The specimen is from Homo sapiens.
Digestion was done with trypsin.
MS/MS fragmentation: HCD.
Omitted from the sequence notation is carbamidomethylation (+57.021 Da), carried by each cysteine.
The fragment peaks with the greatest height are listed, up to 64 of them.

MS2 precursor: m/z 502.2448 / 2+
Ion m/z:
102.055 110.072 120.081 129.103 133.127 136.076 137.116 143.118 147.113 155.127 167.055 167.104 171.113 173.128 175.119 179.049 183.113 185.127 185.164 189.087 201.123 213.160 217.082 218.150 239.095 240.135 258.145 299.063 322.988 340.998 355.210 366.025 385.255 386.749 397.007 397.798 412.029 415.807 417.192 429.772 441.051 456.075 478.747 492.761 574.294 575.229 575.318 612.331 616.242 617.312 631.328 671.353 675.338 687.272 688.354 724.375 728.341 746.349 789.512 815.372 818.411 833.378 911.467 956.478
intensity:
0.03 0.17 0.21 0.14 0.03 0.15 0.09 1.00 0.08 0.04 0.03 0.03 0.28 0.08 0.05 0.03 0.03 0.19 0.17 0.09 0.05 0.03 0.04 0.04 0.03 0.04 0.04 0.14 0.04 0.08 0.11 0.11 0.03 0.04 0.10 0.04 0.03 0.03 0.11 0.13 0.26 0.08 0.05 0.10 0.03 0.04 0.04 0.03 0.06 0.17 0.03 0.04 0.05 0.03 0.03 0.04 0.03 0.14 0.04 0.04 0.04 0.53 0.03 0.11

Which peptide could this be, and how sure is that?
GLSEDFHAK
Reliability: near certain, 99%

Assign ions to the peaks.
147.11 y1+, 218.15 y2+, 355.21 y3+, 617.31 y5+, 746.35 y6+, 833.38 y7+, 417.19 y7++, 171.11 b2+, 258.15 b3+, 129.10 y1-H2O+, 201.12 y2-NH3+, 728.34 y6-H2O+, 815.37 y7-H2O+, 240.14 b3-H2O+, 143.12 a2+, 189.09 SE-CO internal, 217.08 SE internal, 102.06 immonium E, 110.07 immonium H, 120.08 immonium F

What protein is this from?
Retinoblastoma-like protein 2 (RBL2, Q08999), residues 256 to 264.

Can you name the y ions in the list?
y1, y2, y3, y5, y6 and y7.

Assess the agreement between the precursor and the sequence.
The mass error is -2.0 ppm, as the calculated m/z is 502.2458.